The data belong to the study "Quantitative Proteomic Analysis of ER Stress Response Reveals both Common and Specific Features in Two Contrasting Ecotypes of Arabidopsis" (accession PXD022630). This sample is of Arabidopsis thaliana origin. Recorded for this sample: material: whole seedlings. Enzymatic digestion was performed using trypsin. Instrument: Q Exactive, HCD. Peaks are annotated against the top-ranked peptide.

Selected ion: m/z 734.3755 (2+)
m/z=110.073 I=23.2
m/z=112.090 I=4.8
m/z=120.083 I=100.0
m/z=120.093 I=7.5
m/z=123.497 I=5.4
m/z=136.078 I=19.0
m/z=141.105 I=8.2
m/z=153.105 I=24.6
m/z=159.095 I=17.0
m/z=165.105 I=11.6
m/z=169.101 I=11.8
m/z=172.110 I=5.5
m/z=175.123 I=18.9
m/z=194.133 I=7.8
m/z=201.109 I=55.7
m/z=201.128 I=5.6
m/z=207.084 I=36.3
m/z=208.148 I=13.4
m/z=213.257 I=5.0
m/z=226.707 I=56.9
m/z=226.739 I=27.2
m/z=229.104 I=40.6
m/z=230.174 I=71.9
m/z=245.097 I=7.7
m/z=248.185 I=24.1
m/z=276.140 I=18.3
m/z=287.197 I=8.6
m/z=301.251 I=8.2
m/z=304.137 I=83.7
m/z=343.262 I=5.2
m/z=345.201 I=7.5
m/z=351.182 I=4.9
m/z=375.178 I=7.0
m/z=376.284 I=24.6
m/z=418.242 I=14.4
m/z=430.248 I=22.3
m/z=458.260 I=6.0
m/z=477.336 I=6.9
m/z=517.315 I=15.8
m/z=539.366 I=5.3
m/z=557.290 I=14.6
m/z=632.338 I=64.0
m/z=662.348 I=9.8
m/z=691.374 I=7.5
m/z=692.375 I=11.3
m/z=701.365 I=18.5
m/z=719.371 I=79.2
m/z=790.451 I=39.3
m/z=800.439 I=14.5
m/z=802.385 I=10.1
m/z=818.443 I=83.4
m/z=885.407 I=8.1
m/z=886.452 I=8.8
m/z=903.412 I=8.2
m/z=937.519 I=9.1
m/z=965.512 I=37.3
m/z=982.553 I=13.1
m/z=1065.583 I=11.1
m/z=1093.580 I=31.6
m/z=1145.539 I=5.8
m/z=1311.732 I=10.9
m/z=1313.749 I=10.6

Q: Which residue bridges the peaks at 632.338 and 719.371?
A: The match is serine (S): gap 87.033, residue mass 87.032.

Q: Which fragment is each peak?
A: 207.084 [y2] | 304.137 [y3] | 375.178 [y4] | 287.197 [b1] | 418.242 [b2] | 517.315 [b3] | 632.338 [b4] | 719.371 [b5] | 818.443 [b6] | 965.512 [b7] | 1093.580 [b8] | 701.365 [b5-18] | 800.439 [b6-18] | 691.374 [a5] | 790.451 [a6] | 937.519 [a7] | 1065.583 [a8] | 141.105 [AP-28 internal] | 169.101 [AP internal] | 201.109 [PM-28 internal] | 229.104 [PM internal] | 276.140 [FQ internal] | 120.083 [imm F] | 230.174 [tag ion]

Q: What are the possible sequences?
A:
1. [TMT6plex]-GMVDSVFQAPMG 99%

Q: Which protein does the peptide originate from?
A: Ribulose bisphosphate carboxylase/oxygenase activase, chloroplastic (RCA, P10896), residues 90 to 101 (not unique: other genes encoding it, 1).